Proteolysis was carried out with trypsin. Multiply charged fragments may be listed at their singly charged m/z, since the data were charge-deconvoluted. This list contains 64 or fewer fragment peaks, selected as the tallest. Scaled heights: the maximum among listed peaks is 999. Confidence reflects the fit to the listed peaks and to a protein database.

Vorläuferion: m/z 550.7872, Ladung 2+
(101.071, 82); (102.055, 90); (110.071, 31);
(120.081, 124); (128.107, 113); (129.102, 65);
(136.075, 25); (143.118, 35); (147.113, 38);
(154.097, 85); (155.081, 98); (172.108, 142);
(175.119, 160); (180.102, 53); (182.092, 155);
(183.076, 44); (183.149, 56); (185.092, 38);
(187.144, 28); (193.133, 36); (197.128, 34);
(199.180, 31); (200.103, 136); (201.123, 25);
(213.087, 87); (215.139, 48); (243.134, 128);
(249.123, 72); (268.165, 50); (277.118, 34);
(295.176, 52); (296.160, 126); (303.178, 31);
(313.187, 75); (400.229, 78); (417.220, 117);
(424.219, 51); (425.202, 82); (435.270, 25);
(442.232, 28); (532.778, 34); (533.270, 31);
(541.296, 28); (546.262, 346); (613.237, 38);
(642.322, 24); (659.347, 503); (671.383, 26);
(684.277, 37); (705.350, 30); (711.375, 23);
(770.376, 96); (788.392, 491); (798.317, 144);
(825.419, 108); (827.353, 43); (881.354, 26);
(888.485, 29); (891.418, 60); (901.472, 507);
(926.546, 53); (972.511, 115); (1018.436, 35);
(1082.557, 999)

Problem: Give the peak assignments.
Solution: y1 = 175.119 | y2 = 303.178 | y3 = 417.220 | y4 = 546.262 | y5 = 659.347 | y6 = 788.392 | y7 = 901.472 | y8 = 972.511 | b2 = 200.103 | b3 = 313.187 | b4 = 442.232 | y5-NH3 = 642.322 | y6-H2O = 770.376 | b2-H2O = 182.092 | b2-NH3 = 183.076 | b3-H2O = 295.176 | b3-NH3 = 296.160 | b4-H2O = 424.219 | b4-NH3 = 425.202 | a1 = 101.071 | a2 = 172.108 | int(LE-CO) = 215.139 | int(LE) = 243.134 | E immonium = 102.055

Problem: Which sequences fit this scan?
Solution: QALEIENQR
Match confidence: 0.99

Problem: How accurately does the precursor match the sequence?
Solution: From the calculated m/z, 550.7884, an error of -2.1 ppm follows.

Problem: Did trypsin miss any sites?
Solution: Zero missed sites.

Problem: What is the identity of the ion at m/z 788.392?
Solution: m/z 788.392 = y6; the last 6 residues (EIENQR), charge 1+.

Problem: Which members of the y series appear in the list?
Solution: y1, y2, y3, y4, y5, y6, y7 and y8.